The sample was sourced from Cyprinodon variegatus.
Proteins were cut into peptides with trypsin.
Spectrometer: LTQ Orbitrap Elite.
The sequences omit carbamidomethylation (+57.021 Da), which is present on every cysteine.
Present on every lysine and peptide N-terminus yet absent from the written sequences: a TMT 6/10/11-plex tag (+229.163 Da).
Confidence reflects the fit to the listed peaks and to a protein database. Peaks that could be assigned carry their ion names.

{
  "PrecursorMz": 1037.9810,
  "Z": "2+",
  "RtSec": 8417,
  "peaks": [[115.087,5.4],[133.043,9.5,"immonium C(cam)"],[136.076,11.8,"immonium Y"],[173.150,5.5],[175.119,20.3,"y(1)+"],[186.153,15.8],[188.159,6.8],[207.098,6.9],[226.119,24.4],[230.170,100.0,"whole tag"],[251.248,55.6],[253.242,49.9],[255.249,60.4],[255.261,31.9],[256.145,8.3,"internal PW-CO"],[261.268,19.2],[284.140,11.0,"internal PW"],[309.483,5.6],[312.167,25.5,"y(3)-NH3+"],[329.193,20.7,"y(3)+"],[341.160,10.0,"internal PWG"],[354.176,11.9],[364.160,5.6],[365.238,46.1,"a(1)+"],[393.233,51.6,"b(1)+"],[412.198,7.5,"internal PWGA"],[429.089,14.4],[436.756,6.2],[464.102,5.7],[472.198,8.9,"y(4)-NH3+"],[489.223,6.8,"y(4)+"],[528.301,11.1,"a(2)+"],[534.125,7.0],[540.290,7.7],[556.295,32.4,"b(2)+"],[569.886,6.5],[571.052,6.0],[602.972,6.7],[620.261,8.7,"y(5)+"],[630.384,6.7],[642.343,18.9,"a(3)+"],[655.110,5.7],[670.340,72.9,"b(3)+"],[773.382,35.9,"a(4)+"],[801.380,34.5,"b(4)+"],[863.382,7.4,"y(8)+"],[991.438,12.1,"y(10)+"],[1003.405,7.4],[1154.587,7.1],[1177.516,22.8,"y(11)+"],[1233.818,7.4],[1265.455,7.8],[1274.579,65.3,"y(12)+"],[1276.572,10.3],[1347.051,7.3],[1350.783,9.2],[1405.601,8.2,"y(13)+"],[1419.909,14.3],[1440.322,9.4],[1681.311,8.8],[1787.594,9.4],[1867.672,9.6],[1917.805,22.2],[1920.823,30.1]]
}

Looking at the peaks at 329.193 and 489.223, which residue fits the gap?
Difference 160.030, in line with cysteine (C) with carbamidomethylation (residue mass 160.031).

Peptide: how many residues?
16 residues in total.

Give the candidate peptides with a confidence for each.
YYNMPWGAGVSMCPGR
Confidence in the match: 99%

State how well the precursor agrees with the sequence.
A theoretical m/z of 1037.9786 puts the error at +2.3 ppm.